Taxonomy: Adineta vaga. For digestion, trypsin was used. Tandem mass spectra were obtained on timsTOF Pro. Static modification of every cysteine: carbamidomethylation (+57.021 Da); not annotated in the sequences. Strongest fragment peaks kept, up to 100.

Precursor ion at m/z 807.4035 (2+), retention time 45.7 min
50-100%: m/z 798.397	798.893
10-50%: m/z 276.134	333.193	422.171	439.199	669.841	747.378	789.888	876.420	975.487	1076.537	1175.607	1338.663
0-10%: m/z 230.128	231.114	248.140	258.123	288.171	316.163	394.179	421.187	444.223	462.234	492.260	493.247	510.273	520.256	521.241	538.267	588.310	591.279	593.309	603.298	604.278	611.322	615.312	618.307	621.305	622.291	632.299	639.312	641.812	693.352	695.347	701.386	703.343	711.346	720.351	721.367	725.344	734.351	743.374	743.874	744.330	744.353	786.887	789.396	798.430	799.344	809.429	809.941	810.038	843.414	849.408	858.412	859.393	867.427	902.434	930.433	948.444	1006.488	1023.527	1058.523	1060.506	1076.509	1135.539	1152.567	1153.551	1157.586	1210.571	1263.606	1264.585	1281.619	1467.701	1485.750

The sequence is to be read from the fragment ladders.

The precursor m/z of 807.4035 at charge 2+ translates to a neutral mass of 1612.792 Da.

y fragments, read from the C-terminus, starting with one water and one proton (19.018):
y2 333.193: +314.175 = maybe K + W; order not shown
y3 462.234: +129.041 = E
y4 591.279: +129.045 = E
y5 747.378: +156.099 = R
y6 876.420: +129.042 = E
y7 975.487: +99.067 = V
y8 1076.537: +101.050 = T
y9 1175.607: +99.070 = V
y10 1338.663: +163.056 = Y
y11 1485.750: +147.087 = F
From the last y ion to the whole peptide (MH+): 128.05 = Q

Reading from the N-terminal end, the b series starts at a proton (1.007):
b2 276.134: +275.127 = maybe F + Q, or K + M(+15.99); order not shown
b3 439.199: +163.065 = Y
b4 538.267: +99.068 = V
b5 639.312: +101.045 = T
b7 867.427: +228.115 = maybe D + L/I, or E + V; order not shown
b8 1023.527: +156.100 = R
b9 1152.567: +129.040 = E
b10 1281.619: +129.052 = E
b11 1467.701: +186.082 = W
Remaining mass between the last b ion and MH+ - H2O: 128.09 = K

For the matched peptide, QFYVTVEREEWK, the calculated mass is 1612.789 Da.

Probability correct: 99%
Matched peaks: 248.140 -> a2; 258.123 -> b2-H2O; 276.134 -> b2; 316.163 -> y2-NH3; 333.193 -> y2; 421.187 -> b3-H2O; 422.171 -> b3-NH3; 439.199 -> b3; 444.223 -> y3-H2O; 462.234 -> y3; 510.273 -> a4; 520.256 -> b4-H2O; 521.241 -> b4-NH3; 538.267 -> b4; 588.310 -> y9^2+; 591.279 -> y4; 611.322 -> a5; 621.305 -> b5-H2O; 622.291 -> b5-NH3; 632.299 -> b10-H2O^2+; 639.312 -> b5; 669.841 -> y10^2+; 721.367 -> b6-NH3; 725.344 -> b11-H2O^2+; 734.351 -> b11^2+; 743.374 -> y11^2+; 743.874 -> y11^2+ 13C; 747.378 -> y5; 798.397 -> parent-H2O^2+; 798.893 -> parent-NH3^2+; 849.408 -> b7-H2O; 858.412 -> y6-H2O; 859.393 -> y6-NH3; 867.427 -> b7; 876.420 -> y6; 975.487 -> y7; 1006.488 -> b8-NH3; 1023.527 -> b8; 1058.523 -> y8-H2O; 1076.537 -> y8; 1135.539 -> b9-NH3; 1152.567 -> b9; 1157.586 -> y9-H2O; 1175.607 -> y9; 1263.606 -> b10-H2O; 1264.585 -> b10-NH3; 1281.619 -> b10; 1338.663 -> y10; 1467.701 -> b11; 1485.750 -> y11